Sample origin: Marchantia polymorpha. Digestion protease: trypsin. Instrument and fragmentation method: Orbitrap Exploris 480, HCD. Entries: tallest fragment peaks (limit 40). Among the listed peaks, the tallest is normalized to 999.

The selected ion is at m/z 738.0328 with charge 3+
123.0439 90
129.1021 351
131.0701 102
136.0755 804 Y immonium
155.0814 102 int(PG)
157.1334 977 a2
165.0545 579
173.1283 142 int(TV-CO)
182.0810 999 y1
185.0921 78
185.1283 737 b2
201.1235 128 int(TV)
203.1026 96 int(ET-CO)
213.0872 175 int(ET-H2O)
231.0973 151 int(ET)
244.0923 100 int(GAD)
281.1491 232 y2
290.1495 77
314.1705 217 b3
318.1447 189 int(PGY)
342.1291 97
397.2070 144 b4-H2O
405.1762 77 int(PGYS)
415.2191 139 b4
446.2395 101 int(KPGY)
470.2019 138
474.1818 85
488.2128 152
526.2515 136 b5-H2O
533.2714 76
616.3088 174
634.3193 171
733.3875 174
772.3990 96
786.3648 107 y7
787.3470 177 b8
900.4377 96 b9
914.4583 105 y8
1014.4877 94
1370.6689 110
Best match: ALETEGADLNQGVKPGYSTVY, 90%
Elemental formula: C97H150N24O35
Calculated mass: 2211.0695 Da
Error: +3.2 ppm
Cleavages seen: 9 of 20
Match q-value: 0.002
Protein: non-specific serine/threonine protein kinase (AXG93_4170s1090, A0A176VL24)
Location: 472-492
Species: Marchantia polymorpha
Precursor neutral mass: 2211.077 Da
Specificity: one end was not made by the enzyme
Order not shown by the fragments: A1-L2, E5-D8, N10-V13, P15-T19